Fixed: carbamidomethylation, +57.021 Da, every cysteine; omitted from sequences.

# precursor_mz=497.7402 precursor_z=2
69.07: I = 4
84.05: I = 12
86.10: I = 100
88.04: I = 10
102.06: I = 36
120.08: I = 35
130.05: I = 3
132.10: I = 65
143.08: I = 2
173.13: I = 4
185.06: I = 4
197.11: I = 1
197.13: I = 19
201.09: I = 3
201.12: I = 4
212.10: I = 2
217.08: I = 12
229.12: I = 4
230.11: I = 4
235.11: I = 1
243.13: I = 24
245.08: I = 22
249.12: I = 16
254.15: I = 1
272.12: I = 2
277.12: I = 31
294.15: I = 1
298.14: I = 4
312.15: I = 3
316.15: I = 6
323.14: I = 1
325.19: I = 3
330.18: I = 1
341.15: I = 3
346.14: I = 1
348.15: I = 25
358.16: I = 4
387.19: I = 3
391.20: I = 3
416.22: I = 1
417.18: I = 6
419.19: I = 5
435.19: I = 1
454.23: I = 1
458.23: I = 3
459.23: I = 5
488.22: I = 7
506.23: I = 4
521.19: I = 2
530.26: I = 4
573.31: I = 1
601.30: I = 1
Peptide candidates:
  FEAASIDEI: 98%
Modifications: none | Chemical formula: C44H67N9O17 | Calculated monoisotopic mass: 993.4655 Da | Intensity explained: 86% | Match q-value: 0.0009 | Measured neutral mass: 993.466 Da | Order not fixed by the main ion series: F1-E2, I6-E8
Peaks accounted for: 84.05 -> imm(E-H2O), 86.10 -> imm(L/I), 88.04 -> imm(D), 102.06 -> imm(E), 120.08 -> imm(F), 132.10 -> y1, 143.08 -> internal-AA, 173.13 -> internal-SI-CO, 201.09 -> internal-EA, 201.12 -> internal-SI, 212.10 -> internal-AAS-H2O, 217.08 -> internal-DE-CO, 229.12 -> internal-ID, 230.11 -> internal-AAS, 243.13 -> y2-H2O, 245.08 -> internal-DE, 249.12 -> a2, 272.12 -> internal-EAA, 277.12 -> b2, 298.14 -> internal-SID-H2O, 316.15 -> internal-SID, 348.15 -> b3, 358.16 -> y3-H2O, 387.19 -> internal-ASID, 391.20 -> a4, 419.19 -> b4, 488.22 -> b5-H2O, 506.23 -> b5, 601.30 -> b6-H2O

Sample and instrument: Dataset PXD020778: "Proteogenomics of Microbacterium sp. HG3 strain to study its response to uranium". Material from Microbacterium sp. was analysed. Conditions of this sample: strain: HG3. Protein cleavage by trypsin. Mass spectrometer used: Q Exactive HF.